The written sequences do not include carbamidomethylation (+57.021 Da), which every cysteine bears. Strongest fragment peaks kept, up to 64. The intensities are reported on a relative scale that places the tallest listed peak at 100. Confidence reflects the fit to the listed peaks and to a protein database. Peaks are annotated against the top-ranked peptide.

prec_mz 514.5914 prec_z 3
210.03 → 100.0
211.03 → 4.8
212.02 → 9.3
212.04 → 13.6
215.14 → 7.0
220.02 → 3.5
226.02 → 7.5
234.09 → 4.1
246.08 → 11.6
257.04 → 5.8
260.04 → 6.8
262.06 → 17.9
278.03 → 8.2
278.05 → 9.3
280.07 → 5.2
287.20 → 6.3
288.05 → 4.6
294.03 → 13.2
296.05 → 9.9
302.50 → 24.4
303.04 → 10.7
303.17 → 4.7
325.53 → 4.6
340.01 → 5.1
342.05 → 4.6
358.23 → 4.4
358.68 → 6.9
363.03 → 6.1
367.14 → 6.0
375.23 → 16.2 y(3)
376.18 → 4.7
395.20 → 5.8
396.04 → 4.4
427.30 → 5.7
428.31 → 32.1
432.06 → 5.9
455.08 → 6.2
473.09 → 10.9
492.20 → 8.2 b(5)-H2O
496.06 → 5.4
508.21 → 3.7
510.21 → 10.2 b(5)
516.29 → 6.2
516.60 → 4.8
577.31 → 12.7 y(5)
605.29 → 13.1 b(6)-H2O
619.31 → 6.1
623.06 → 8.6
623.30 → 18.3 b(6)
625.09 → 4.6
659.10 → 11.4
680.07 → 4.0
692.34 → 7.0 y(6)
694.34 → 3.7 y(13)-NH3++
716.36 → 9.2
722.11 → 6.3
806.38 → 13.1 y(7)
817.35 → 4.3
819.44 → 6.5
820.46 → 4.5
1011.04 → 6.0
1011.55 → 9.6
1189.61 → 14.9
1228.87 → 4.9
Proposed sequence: HGPMSLINDAMVTR [90%]
Formula: C64H108N20O20S2 | Precursor error: +2.2 ppm | Matched intensity: 16% | Backbone bonds with an ion: 6 of 13 | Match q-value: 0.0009 | Organism: Saccharomyces cerevisiae | Measured neutral mass: 1540.752 Da | Residues the ladder does not order: H1-S5, A10-M11, V12-R14

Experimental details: Organism(s): Saccharomyces cerevisiae. Conditions of this sample: material: cells; treatment: GFP-Trap pull-down of NS-mtGFP; medium: SLac-Ura with 0.5% galactose; time: 20 h growth; extract: on-bead tryptic digest. The protein sample was treated with trypsin for digestion. MS instrument: impact II. Multiply charged fragments may be listed at their singly charged m/z, since the data were charge-deconvoluted.